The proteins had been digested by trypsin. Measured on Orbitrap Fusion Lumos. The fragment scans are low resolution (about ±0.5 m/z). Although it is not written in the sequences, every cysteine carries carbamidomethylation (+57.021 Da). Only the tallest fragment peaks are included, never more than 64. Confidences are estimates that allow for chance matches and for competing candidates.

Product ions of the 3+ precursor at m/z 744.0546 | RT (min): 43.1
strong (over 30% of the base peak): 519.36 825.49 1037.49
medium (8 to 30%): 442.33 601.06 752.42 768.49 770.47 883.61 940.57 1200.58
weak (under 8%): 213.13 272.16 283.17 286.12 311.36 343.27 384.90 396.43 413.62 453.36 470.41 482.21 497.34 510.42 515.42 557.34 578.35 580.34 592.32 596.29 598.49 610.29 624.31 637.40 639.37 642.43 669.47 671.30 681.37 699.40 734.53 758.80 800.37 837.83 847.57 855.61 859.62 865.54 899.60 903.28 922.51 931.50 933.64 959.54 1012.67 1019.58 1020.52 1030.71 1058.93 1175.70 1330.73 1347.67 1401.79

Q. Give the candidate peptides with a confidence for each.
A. TAIQTLAALFYPDGPNDVAPR - high

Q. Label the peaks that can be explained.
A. 272.16 (y2+), 343.27 (y3+), 442.33 (y4+), 557.34 (y5+), 671.30 (y6+), 768.49 (y7+), 384.90 (y7++), 825.49 (y8+), 940.57 (y9+), 1037.49 (y10+), 519.36 (y10++), 1200.58 (y11+), 601.06 (y11++), 1347.67 (y12+), 515.42 (b5+), 699.40 (b7+), 770.47 (b8+), 883.61 (b9+), 1030.71 (b10+), 922.51 (y9-H2O+), 497.34 (b5-H2O+), 752.42 (b8-H2O+), 865.54 (b9-H2O+), 1012.67 (b10-H2O+), 1175.70 (b11-H2O+), 855.61 (a9+)

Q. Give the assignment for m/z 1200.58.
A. At m/z 1200.58 the ion is y11+, which denotes the last 11 residues (YPDGPNDVAPR), charge 1+.